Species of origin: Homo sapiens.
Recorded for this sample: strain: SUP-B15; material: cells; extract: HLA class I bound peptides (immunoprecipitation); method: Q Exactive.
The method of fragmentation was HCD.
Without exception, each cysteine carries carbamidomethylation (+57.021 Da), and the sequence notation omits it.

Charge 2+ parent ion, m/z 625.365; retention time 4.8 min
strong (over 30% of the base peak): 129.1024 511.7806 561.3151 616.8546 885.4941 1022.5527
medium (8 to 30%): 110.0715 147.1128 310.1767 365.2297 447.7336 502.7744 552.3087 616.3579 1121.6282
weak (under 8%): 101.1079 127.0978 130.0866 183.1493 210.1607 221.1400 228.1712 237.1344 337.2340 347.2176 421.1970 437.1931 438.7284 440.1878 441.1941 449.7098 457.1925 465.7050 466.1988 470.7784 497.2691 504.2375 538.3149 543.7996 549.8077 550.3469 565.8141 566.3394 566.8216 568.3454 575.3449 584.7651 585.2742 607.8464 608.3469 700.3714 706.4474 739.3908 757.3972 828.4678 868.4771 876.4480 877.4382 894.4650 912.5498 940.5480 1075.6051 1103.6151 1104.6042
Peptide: KVHGKRYAYK
Confidence: very strong
Molecular formula: C58H92N18O13
Calculated monoisotopic mass: 1248.7091 Da
Explained intensity: 76%
Bonds covered: 8 of 9
Labelled peaks:
a1 101.1079
imm(H) 110.0715
y1-H2O 129.1024
y1-NH3 130.0866
y1 147.1128
b2-H2O 210.1607
b2 228.1712
internal VH 237.1344
y2 310.1767
a3 337.2340
b3-H2O 347.2176
b3 365.2297
b8++ 470.7784
y8++ 511.7806
b9-NH3++ 543.7996
b5 550.3469
b9++ 552.3087
y9++ 561.3151
parent-H2O++ 616.3579
parent-NH3++ 616.8546
y5 700.3714
b6 706.4474
y6 828.4678
y7 885.4941
a8 912.5498
b8 940.5480
y8 1022.5527
b9 1103.6151
y9-NH3 1104.6042
y9 1121.6282